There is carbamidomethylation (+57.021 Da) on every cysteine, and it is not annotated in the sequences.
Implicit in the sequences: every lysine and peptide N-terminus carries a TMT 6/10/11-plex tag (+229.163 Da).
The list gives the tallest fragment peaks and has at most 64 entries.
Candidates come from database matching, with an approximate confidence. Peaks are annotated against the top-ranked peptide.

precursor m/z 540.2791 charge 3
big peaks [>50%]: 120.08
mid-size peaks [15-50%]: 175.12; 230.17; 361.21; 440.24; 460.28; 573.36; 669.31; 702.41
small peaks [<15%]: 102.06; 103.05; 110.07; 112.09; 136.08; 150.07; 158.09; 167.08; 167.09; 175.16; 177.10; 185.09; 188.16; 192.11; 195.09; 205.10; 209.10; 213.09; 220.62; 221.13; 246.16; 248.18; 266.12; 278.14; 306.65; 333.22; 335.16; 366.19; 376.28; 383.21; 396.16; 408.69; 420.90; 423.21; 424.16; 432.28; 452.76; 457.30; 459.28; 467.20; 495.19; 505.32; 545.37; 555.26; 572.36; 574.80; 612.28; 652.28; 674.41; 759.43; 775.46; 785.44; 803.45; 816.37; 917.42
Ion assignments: 102.06: imm(E) | 110.07: imm(H) | 112.09: imm(R-17) | 120.08: imm(F) | 158.09: y1-17 | 167.09: internal GH-28 | 175.12: y1 | 177.10: internal FG-28 | 192.11: y3^2 | 195.09: internal GH | 205.10: internal FG | 209.10: internal HA | 220.62: y4^2 | 230.17: whole tag | 246.16: y2 | 266.12: internal GHA | 278.14: y5^2 | 306.65: y6^2 | 333.22: a1 | 335.16: y7^2 | 361.21: b1 | 366.19: y3-17 | 383.21: y3 | 408.69: y8^2 | 423.21: y4-17 | 432.28: a2 | 440.24: y4 | 460.28: b2 | 545.37: a3 | 555.26: y5 | 573.36: b3 | 612.28: y6 | 652.28: y7-17 | 669.31: y7 | 674.41: a4 | 702.41: b4 | 775.46: a5 | 785.44: b5-18 | 803.45: b5 | 816.37: y8 | 917.42: y9
Best candidate: MVLETFGGDGHAR
Estimated confidence: 0.99
Elemental formula: C67[13C]4H112N19[15N]O21S
Mass error: +1.1 ppm
Intensity explained: 86%
Protein: Fibrinogen alpha chain (FGA, P02672)
Position in protein: 262-274
Precursor neutral mass: 1617.815 Da
Order not shown by the fragments: none

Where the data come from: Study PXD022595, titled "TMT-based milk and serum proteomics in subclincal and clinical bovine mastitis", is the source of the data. The origin of the sample is Bos taurus. The sample: material: serum. Protease used: trypsin. Mass spectrometer: Q Exactive.